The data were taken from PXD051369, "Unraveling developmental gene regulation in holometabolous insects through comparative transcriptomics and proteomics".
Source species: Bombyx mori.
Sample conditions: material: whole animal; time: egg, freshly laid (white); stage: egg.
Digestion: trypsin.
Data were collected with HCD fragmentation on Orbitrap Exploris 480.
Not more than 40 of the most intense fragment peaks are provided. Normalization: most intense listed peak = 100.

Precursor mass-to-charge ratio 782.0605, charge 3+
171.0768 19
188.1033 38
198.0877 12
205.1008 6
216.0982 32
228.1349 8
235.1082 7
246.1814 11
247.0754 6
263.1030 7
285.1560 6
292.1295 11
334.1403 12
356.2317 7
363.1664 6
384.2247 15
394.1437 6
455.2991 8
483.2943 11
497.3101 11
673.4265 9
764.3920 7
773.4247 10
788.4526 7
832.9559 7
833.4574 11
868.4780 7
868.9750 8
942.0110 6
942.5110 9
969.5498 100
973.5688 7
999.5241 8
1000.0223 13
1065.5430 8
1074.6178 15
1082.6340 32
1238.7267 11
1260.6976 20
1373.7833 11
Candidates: {"NTMDFAYQLWTK[Carbamidomethyl]DGKEIVK": "high, 90%"}
Modified residues: carbamidomethylation on K12 | Elemental formula: C106H162N26O32S | Bonds covered: 12 of 18 | Neutral mass: 2343.160 Da | Order taken from the database: N1-T2, Y7-Q8, G14-I17, V18-K19
Assigned peaks:
246.1814,y2
673.4265,y6
788.4526,y7
973.5688,y8
1074.6178,y9
1260.6976,y10
1373.7833,y11
832.9559,y13++
868.4780,y14++
942.0110,y15++
999.5241,y16++
216.0982,b2
198.0877,b2-H2O
188.1033,a2
334.1403,internal-DFA
363.1664,internal-AYQ
394.1437,internal-MDF
833.4574,y13++ iso1
868.9750,y14++ iso1
942.5110,y15++ iso1
1000.0223,y16++ iso1